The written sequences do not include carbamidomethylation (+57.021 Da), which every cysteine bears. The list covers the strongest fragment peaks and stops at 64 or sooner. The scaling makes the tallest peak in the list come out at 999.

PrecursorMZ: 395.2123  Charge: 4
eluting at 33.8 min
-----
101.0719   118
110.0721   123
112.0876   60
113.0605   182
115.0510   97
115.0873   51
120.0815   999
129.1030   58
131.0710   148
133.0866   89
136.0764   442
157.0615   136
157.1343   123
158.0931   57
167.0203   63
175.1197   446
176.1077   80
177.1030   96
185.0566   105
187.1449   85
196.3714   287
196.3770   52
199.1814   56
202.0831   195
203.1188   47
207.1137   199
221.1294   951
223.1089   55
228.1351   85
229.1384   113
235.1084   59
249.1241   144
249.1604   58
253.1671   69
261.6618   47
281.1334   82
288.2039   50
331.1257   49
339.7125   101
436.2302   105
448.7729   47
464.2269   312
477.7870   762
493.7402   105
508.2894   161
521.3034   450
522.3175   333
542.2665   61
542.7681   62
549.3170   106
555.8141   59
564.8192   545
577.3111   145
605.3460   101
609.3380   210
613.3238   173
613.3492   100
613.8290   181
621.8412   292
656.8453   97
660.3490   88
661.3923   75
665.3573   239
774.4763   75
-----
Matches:
1. TFSNSSYLRPHLR (very strong, 99%)
Mods: none | Elemental formula: C70H108N22O20 | Precursor error: +5.7 ppm | Bond coverage: 9 of 12 | Species: Homo sapiens | Order not shown by the fragments: T1-F2, Y7-L8, P10-H11
Identified fragments:
-----
101.0719   118 <unassigned>
110.0721   123 <immonium H>
112.0876   60 <immonium R-NH3>
113.0605   182 <unassigned>
115.0510   97 <unassigned>
115.0873   51 <unassigned>
120.0815   999 <immonium F>
129.1030   58 <unassigned>
131.0710   148 <unassigned>
133.0866   89 <unassigned>
136.0764   442 <immonium Y>
157.0615   136 <unassigned>
157.1343   123 <unassigned>
158.0931   57 <y1-NH3>
167.0203   63 <unassigned>
175.1197   446 <y1>
176.1077   80 <unassigned>
177.1030   96 <unassigned>
185.0566   105 <unassigned>
187.1449   85 <unassigned>
196.3714   287 <unassigned>
196.3770   52 <unassigned>
199.1814   56 <unassigned>
202.0831   195 <internal-SN>
203.1188   47 <unassigned>
207.1137   199 <internal-FS-CO>
221.1294   951 <a2>
223.1089   55 <unassigned>
228.1351   85 <unassigned>
229.1384   113 <unassigned>
235.1084   59 <internal-FS>
249.1241   144 <b2>
249.1604   58 <unassigned>
253.1671   69 <unassigned>
261.6618   47 <y4(2+)>
281.1334   82 <unassigned>
288.2039   50 <y2>
331.1257   49 <unassigned>
339.7125   101 <y5(2+)>
436.2302   105 <unassigned>
448.7729   47 <unassigned>
464.2269   312 <unassigned>
477.7870   762 <y7(2+)>
493.7402   105 <unassigned>
508.2894   161 <unassigned>
521.3034   450 <y8(2+)>
522.3175   333 <y4>
542.2665   61 <unassigned>
542.7681   62 <unassigned>
549.3170   106 <unassigned>
555.8141   59 <y9-H2O(2+)>
564.8192   545 <y9(2+)>
577.3111   145 <unassigned>
605.3460   101 <unassigned>
609.3380   210 <unassigned>
613.3238   173 <y10-NH3(2+)>
613.3492   100 <unassigned>
613.8290   181 <y10-NH3(2+) iso1>
621.8412   292 <y10(2+)>
656.8453   97 <y11-NH3(2+)>
660.3490   88 <unassigned>
661.3923   75 <y5-NH3>
665.3573   239 <y11(2+)>
774.4763   75 <y6-NH3>
-----

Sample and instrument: Sample from Homo sapiens. The proteins underwent trypsin digestion. Fragmentation technique: HCD.